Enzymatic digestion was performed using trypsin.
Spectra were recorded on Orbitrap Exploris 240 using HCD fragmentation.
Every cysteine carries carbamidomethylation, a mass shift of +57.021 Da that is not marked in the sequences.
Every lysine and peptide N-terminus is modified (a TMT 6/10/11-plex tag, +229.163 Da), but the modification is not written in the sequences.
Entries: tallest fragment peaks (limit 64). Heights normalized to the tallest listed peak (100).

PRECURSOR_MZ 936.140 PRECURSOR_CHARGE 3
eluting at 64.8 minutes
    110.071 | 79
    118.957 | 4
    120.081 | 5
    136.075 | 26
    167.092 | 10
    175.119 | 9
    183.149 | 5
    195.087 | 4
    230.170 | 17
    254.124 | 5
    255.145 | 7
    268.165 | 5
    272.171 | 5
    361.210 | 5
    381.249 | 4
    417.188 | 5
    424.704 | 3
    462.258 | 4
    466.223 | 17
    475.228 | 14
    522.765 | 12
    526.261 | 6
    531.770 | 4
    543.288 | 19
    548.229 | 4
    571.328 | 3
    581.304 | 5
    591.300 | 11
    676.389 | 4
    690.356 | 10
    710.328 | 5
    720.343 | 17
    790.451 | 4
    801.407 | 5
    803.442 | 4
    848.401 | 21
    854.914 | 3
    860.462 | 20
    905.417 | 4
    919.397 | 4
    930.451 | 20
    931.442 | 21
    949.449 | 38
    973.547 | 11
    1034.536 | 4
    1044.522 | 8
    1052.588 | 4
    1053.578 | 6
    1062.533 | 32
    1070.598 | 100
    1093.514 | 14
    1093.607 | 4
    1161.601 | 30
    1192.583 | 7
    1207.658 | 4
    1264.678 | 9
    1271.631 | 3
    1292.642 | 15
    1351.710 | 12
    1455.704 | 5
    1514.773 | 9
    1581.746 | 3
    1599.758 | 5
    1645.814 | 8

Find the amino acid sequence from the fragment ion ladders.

Taking the precursor at m/z 936.140 with its charge of 3+, we get a neutral mass of 2805.398 Da.

Stepping through the y ions from the C-terminus, beginning from water plus a proton (19.018):
y1 175.119: +156.101 = R
y2 272.171: +97.052 = P
y ion 543.288: +271.117 = a gap (could be D + R, in either order)
y ion 690.356: +147.068 = F
y ion 803.442: +113.086 = L/I
y ion 860.462: +57.020 = G
y ion 973.547: +113.085 = L/I
y ion 1070.598: +97.051 = P
y ion 1207.658: +137.060 = H
y ion 1264.678: +57.020 = G
y ion 1351.710: +87.032 = S
y ion 1514.773: +163.063 = Y
y ion 1645.814: +131.041 = M
The last y ion falls 1160.59 short of MH+, which corresponds to an unresolved gap

b series, read from the N-terminus, starting from a proton (1.007):
b1 361.210: +360.203 = M with the terminal +229.16
b2 462.258: +101.048 = T
b3 591.300: +129.042 = E
b4 720.343: +129.043 = E
b5 848.401: +128.058 = Q
b6 949.449: +101.048 = T
b7 1062.533: +113.084 = L/I
b8 1161.601: +99.068 = V
b9 1292.642: +131.041 = M
b10 1455.704: +163.062 = Y
b12 1599.758: +144.054 = a gap (could be G + S, in either order)

Combined: MTEEQTLVMYSGHPLGLF[271.117]PR. These steps give only the mass of each gap. Any L could be I.

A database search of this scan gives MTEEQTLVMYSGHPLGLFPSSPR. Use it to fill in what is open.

PSS accounts for the 271.117 gap (calc. 271.117).
Its calculated mass is 2805.403 Da, and the precursor gives 2805.398.

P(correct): 99%
Peak assignments:
- immonium H, 110.07
- immonium F, 120.08
- immonium Y, 136.08
- internal-GH-CO, 167.09
- y1+, 175.12
- internal-GH, 195.09
- whole tag, 230.17
- y2-NH3+, 255.15
- internal-PLG, 268.17
- y2+, 272.17
- b1+, 361.21
- internal-PLGL, 381.25
- b2+, 462.26
- y5-NH3+, 526.26
- y5+, 543.29
- b3+, 591.30
- y6+, 690.36
- b4+, 720.34
- y7+, 803.44
- b5+, 848.40
- y8+, 860.46
- b6-H2O+, 931.44
- b6+, 949.45
- y9+, 973.55
- a7+, 1034.54
- b7-H2O+, 1044.52
- y10-H2O+, 1052.59
- y10-NH3+, 1053.58
- b7+, 1062.53
- y10+, 1070.60
- b8+, 1161.60
- y11+, 1207.66
- y12+, 1264.68
- b9+, 1292.64
- y13+, 1351.71
- b10+, 1455.70
- y14+, 1514.77
- b12-H2O+, 1581.75
- b12+, 1599.76
- y15+, 1645.81